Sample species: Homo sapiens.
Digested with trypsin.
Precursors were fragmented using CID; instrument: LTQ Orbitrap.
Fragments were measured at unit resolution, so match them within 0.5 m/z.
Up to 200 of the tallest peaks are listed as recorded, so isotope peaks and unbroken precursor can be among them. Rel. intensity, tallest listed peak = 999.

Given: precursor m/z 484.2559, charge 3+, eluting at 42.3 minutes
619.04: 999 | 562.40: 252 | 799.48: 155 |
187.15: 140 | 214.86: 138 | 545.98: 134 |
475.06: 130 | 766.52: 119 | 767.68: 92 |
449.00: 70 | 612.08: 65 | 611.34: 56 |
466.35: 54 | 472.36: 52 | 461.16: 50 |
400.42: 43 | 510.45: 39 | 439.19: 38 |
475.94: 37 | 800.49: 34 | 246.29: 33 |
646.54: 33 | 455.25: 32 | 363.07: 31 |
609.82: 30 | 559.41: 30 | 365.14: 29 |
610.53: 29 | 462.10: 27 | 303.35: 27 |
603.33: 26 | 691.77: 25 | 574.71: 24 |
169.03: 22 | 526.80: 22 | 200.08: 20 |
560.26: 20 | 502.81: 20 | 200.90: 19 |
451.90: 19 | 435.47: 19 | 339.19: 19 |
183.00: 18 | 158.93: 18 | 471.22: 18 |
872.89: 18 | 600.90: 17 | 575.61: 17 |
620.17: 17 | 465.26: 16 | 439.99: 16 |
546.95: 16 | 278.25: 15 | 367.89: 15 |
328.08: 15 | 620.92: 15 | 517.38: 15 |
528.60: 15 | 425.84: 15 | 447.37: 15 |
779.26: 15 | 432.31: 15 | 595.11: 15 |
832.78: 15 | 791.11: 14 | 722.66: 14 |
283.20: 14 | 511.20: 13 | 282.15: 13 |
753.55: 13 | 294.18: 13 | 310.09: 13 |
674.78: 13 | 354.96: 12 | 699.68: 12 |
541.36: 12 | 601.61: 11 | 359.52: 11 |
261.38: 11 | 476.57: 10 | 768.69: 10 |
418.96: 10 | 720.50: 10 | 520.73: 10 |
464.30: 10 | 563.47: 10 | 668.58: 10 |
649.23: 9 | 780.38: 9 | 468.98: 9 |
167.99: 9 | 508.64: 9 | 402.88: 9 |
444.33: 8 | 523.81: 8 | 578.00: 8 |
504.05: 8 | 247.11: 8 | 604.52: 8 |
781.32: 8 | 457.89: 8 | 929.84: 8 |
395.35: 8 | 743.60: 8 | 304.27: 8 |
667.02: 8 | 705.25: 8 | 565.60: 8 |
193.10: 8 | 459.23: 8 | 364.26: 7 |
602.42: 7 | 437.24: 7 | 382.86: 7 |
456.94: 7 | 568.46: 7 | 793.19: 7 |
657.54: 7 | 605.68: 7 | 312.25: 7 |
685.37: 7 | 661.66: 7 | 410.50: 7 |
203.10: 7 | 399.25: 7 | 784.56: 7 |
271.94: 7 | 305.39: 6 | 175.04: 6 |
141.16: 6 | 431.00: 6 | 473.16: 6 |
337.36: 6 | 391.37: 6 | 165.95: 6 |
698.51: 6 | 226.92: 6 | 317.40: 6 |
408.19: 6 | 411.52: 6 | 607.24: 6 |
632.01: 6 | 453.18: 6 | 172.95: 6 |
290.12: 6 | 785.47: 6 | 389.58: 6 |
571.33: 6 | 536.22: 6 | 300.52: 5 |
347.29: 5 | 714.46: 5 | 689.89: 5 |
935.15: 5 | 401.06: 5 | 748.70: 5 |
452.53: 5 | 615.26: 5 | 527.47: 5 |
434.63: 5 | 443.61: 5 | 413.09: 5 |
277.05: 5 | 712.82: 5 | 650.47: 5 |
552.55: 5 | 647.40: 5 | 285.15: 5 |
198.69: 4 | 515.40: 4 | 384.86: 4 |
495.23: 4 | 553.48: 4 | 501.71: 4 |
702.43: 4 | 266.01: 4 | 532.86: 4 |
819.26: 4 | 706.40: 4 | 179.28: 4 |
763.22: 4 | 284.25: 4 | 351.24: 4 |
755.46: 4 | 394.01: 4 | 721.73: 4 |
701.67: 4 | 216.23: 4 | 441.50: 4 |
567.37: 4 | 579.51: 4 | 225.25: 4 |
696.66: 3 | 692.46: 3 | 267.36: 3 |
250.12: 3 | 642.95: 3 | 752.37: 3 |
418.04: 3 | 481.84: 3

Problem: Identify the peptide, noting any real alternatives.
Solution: TILHPNGGTEQGAR (probable)

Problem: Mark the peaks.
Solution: a2+ at 187.15, y2+ at 246.29, y3+ at 303.35, b5+ or y11++ at 562.40, b12++ at 603.33, y12++ at 619.04

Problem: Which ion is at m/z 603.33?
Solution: Ion: b12++. m/z: 603.33. Corresponds to the first 12 residues (TILHPNGGTEQG), charge 2+.

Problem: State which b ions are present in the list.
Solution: b12.